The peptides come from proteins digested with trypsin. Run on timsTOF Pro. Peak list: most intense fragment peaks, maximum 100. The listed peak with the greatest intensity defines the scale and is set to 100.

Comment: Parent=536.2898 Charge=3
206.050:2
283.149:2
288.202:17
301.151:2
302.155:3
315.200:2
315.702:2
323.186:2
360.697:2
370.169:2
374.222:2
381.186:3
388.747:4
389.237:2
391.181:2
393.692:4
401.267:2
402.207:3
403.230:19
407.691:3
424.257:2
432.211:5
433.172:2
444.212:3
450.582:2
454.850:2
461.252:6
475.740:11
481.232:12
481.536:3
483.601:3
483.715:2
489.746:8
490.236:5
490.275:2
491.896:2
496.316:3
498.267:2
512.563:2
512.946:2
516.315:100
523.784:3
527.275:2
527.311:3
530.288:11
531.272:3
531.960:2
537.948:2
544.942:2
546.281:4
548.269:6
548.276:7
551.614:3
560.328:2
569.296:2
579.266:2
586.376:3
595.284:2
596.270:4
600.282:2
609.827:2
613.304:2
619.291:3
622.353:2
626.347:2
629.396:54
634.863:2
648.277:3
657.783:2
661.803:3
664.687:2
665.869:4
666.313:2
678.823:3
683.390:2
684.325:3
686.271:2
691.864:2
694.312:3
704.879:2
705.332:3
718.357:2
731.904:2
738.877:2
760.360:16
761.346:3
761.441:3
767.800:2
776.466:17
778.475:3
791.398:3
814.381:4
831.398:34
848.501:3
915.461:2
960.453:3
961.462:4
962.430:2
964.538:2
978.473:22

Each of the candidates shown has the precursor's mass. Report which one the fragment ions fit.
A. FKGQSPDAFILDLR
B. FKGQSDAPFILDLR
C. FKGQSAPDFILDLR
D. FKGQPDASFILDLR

A. Compare the matched b and y ions: 15 for A, 13 for B, 13 for C and 11 for D.

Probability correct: 0.99
Annotation:
y4 516.315
y5 629.396
b8 831.398
b9 978.473
y3 403.230
y2 288.202
y6 776.466
b7 760.360
b9-NH3++ 481.232
y9++ 530.288
b9++ 489.746
b5 548.276
b4 461.252
b10++ 546.281
b8-NH3 814.381
b8-NH3++ 407.691
b9-H2O 960.453
int. GQSP 370.169
y7++ 424.257
y5++ 315.200